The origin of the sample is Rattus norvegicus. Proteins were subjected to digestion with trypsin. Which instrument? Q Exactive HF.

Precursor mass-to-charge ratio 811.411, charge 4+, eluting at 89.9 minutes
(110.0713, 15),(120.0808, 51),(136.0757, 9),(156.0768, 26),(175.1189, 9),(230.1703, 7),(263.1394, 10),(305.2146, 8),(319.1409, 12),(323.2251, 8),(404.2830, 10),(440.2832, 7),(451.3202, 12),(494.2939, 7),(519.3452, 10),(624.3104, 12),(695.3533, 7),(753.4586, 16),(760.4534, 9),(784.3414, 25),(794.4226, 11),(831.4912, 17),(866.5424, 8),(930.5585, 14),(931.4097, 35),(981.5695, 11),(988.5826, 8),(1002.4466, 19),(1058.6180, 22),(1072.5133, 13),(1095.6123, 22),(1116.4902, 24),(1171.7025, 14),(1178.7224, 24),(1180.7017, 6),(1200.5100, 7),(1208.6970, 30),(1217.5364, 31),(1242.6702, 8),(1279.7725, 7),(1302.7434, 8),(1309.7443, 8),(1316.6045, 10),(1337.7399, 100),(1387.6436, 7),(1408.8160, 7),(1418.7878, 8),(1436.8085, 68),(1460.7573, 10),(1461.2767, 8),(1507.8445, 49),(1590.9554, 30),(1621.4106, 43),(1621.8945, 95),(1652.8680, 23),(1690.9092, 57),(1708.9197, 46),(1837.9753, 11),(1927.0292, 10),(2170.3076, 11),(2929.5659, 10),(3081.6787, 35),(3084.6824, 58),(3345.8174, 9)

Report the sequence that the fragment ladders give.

For precursor m/z 811.411 and charge 4+: neutral mass 3241.615 Da.

y series (read from the C-terminus; start 19.018, water plus a proton):
y1 175.1189: +156.1011 = R
y(n) 624.3104: +449.1915 = residues not identified by this step
y(n) 784.3414: +160.0310 = C(+57.02)
y(n) 931.4097: +147.0683 = F
y(n) 1002.4466: +71.0369 = A
y(n) 1116.4902: +114.0436 = N
y(n) 1217.5364: +101.0462 = T
y(n) 1316.6045: +99.0681 = V
y(n) 1387.6436: +71.0391 = A
Step from the last y ion to MH+: 1854.98 = residues not identified by this step

Starting from a proton (1.007), the b series reads from the N-terminus:
b2 519.3452: +518.3379 = perhaps L/I + T, after taking off the terminal +304.21 (order unknown)
b4 753.4586: +234.1134 = perhaps A + Y, or F + S, or H + P (order unknown)
b5 866.5424: +113.0838 = L/I
b6 981.5695: +115.0271 = D
b7 1095.6123: +114.0428 = N
b8 1208.6970: +113.0847 = L/I
b9 1337.7399: +129.0429 = E
b10 1436.8085: +99.0686 = V
b11 1507.8445: +71.0360 = A
b12 1621.8945: +114.0500 = N
b13 1708.9197: +87.0252 = S
b15 1927.0292: +218.1095 = perhaps A + F (order unknown)

Joining the ladders at b 1708.9197 and y 1387.6436: 147.07 = F

Putting the steps together: [518.3379 Da][234.1134 Da]LDNLEVANSFAVTNAFC[Carbamidomethyl][449.1915 Da]R. This is not a full sequence. I and L are not distinguished.

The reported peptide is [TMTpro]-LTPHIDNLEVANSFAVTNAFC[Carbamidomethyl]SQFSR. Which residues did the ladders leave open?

518.3379 Da is [TMTpro]-LT, whose residues add up to 518.339.
234.1134 Da is PH, whose residues add up to 234.112.
449.1915 Da is SQFS, whose residues add up to 449.191.
Calculated mass 3241.615 Da; observed 3241.615 Da.

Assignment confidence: 0.99
Annotation: [(175.1189, "y1"), (624.3104, "y5"), (784.3414, "y6"), (931.4097, "y7"), (1002.4466, "y8"), (1116.4902, "y9"), (1217.5364, "y10"), (1316.6045, "y11"), (1387.6436, "y12"), (519.3452, "b2"), (753.4586, "b4"), (866.5424, "b5"), (981.5695, "b6"), (1095.6123, "b7"), (1208.6970, "b8"), (1337.7399, "b9"), (1436.8085, "b10"), (1507.8445, "b11"), (1621.8945, "b12"), (1708.9197, "b13"), (1927.0292, "b15"), (1200.5100, "y10-17"), (1418.7878, "b10-18"), (1690.9092, "b13-18"), (1837.9753, "b14-18"), (1180.7017, "a8"), (1309.7443, "a9"), (1408.8160, "a10"), (110.0713, "imm H"), (120.0808, "imm F"), (305.2146, "tag ion")]